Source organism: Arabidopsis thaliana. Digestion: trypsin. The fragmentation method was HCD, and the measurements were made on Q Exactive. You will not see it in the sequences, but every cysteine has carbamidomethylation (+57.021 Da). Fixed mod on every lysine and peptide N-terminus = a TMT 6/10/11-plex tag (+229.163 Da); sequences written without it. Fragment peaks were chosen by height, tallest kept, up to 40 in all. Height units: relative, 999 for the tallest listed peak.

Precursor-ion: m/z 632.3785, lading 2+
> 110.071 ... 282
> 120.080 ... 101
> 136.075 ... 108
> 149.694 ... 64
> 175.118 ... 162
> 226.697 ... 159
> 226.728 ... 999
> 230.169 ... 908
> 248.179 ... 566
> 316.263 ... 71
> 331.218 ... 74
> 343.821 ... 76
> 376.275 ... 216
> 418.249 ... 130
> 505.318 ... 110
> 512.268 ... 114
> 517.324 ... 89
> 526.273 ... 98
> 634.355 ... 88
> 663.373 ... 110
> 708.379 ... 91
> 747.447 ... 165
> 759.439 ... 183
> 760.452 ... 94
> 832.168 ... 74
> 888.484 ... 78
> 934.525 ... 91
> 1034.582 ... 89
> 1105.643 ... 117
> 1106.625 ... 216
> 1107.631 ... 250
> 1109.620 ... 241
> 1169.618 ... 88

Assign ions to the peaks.
376.275 y1 +K | 505.318 y2 +E | 634.355 y3 +E | 747.447 y4 +L | 331.218 b1 +T | 418.249 b2 +S | 517.324 b3 +V | 759.439 b5 +LE | 888.484 b6 +E | 230.169 intact tag | 760.452 b5 13C

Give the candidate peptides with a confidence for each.
TSVLEEK
Match confidence: confident

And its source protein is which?
Emb2734 (AXX17_At5g19740, A0A178UQ41), residues 683 to 689 (not unique: other genes encoding it, 1).

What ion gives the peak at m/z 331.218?
The ion observed at m/z 331.218 is b1. It represents the first residue (T), charge 1+.

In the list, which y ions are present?
y1, y2, y3 and y4.